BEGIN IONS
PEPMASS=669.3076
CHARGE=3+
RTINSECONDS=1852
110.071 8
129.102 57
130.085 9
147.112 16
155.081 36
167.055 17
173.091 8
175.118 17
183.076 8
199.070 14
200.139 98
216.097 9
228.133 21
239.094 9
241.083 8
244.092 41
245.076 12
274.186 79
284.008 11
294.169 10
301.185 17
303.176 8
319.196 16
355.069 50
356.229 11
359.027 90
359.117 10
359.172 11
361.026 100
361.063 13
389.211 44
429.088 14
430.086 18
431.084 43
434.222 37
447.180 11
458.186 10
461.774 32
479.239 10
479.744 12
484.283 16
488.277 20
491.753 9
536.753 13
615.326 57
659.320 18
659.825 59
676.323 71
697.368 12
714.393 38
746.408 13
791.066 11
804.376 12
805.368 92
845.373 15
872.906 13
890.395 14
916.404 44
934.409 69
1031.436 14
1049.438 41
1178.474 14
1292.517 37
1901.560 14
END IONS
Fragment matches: y1 +K 147.112; y3 +TA 319.196; y4 +D 434.222; y6 +NQ 676.323; y7 +E 805.368; y8 +E 934.409; y9 +D 1049.438; y10 +E 1178.474; y11 +N 1292.517; b3 +[+43.0058]-RRQ 484.283; b4 +M 615.326; b5 +V 714.393; b7^2 +NE 479.239; b8^2 +D 536.753; y1-H2O 129.102; y1-NH3 130.085; y2-H2O 200.139; y3-H2O 301.185; y8-H2O 916.404; y9-H2O 1031.436; b5-NH3 697.368; internal NED 359.117; internal QMV 359.172; internal VNED 458.186; b7^2+i 479.744
Best candidate: [+43.0058]-RRQMVNEDEENQDTAK [strong, 90%]
Calculated mass: 2004.8919 Da | Explained intensity: 47% | Order not shown by the fragments: R1-Q3, N11-Q12, T14-A15

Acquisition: Species of origin: Homo sapiens. For these spectra the fragmentation method was HCD.